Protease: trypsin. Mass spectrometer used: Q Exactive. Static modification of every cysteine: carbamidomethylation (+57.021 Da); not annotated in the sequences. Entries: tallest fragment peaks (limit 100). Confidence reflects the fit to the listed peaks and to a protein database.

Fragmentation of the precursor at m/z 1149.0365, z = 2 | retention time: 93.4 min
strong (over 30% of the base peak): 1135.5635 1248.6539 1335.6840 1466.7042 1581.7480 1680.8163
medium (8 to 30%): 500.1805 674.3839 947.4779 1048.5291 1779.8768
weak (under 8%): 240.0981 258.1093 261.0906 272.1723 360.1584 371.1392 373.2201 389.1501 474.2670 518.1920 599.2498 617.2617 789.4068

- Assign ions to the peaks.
  272.1723  y2 +PR
373.2201  y3 +T
474.2670  y4 +T
674.3839  y6 +SL
789.4068  y7 +D
947.4779  y9 +SA
1048.5291  y10 +T
1135.5635  y11 +S
1248.6539  y12 +L
1335.6840  y13 +S
1581.7480  y15 +N(+0.98)M
1680.8163  y16 +V
1779.8768  y17 +V
258.1093  b2 +EQ
389.1501  b3 +M
518.1920  b4 +E
617.2617  b5 +V
240.0981  b2-H2O
371.1392  b3-H2O
500.1805  b4-H2O
599.2498  b5-H2O
261.0906  internal-ME
360.1584  internal-MEV

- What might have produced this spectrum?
  * EQMEVVN(+0.98)MSLSTSADSLTTPR (0.99)

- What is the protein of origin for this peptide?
  Laminin subunit alpha-4 (LAMA4, Q16363), residues 525 to 545.

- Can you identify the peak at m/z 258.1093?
  The ion b2 accounts for m/z 258.1093: the first 2 residues (EQ), charge 1+.